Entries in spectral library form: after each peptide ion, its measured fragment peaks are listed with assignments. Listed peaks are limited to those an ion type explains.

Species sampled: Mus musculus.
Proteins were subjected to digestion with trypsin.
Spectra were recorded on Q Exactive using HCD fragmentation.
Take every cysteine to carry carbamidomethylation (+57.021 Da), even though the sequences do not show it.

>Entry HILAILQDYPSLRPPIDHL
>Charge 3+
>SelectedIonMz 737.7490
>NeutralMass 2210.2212
157.134 5.4% (int. LA-CO);
185.128 8.4% (int. LA);
223.155 100.0% (a2);
227.176 7.3% (int. IL);
242.149 9.3% (int. LQ);
244.094 6.6% (int. QD);
251.150 74.4% (b2);
269.160 22.6% (y2);
298.212 21.2% (int. ILA);
346.222 32.6% (b3-H2O);
357.178 10.0% (int. LQD);
364.232 8.4% (b3);
435.270 24.6% (b4);
548.354 19.8% (b5);
572.821 8.6% (y10 2+);
654.358 8.7% (y11 2+);
654.861 10.9% (y11 2+ isotope);
661.442 8.8% (b6);
691.373 9.2% (y6);
767.390 8.1% (y13-NH3 2+);
904.524 21.8% (b8);
972.036 10.1% (b17 2+);
981.048 9.9% (y17 2+);
1031.563 6.8% (b18-H2O 2+);
1144.654 53.5% (y10);
1307.699 21.4% (y11);
1422.743 10.2% (y12)
//
How sure: high

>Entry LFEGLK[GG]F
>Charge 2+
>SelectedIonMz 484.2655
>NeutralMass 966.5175
86.097 100.0% (imm(L/I));
120.081 80.1% (imm(F));
166.086 24.0% (y1);
187.072 1.4% (int. EG);
233.165 67.8% (a2);
243.145 5.8% (b2-H2O);
249.123 1.6% (int. FE-CO);
261.158 22.8% (b2);
277.117 2.3% (int. FE);
282.144 1.3% (int. EGL-H2O);
300.155 2.5% (int. EGL);
334.139 4.4% (int. FEG);
390.208 2.4% (b3);
408.224 27.9% (y2);
413.248 15.2% (int. GLK[GG]);
419.226 4.8% (a4);
447.225 4.9% (b4);
521.306 2.7% (y3);
532.312 4.0% (a5);
542.297 8.0% (b5-H2O);
560.306 1.8% (b5);
578.327 4.1% (y4);
689.358 9.6% (y5-H2O);
854.443 2.6% (y6)
//
How sure: high

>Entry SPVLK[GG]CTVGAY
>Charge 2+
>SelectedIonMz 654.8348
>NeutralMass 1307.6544
101.072 12.1% (int. GA-CO);
129.066 9.1% (int. GA);
136.075 40.4% (imm(Y));
157.097 40.4% (a2);
182.081 100.0% (y1);
185.092 32.5% (b2);
253.118 28.0% (y2);
284.160 40.5% (b3);
397.243 8.8% (b4)
//
How sure: high

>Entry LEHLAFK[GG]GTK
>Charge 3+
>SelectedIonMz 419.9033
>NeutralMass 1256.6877
102.055 13.2% (imm(E));
110.071 84.0% (imm(H));
120.081 92.2% (imm(F));
129.102 73.4% (y1-H2O);
130.087 36.6% (y1-NH3);
147.113 57.1% (y1);
215.138 41.2% (a2);
223.155 22.7% (int. HL-CO);
239.113 8.2% (int. EH-CO);
243.134 7.7% (b2);
248.160 18.6% (y2);
249.098 37.0% (int. EH-H2O);
251.150 35.4% (int. HL);
267.108 41.3% (int. EH);
287.171 6.5% (y3-H2O);
305.182 100.0% (y3);
322.187 7.2% (int. HLA);
362.182 15.4% (b3-H2O);
374.212 7.8% (y6-H2O 2+);
380.192 73.1% (b3);
465.279 13.8% (a4);
493.275 17.8% (b4);
508.284 17.4% (y8 2+);
547.320 39.9% (y4);
563.801 7.5% (y9-H2O 2+);
564.313 48.3% (b5);
694.381 20.7% (y5);
711.379 19.2% (b6);
765.424 22.6% (y6);
878.505 24.7% (y7)
//
How sure: high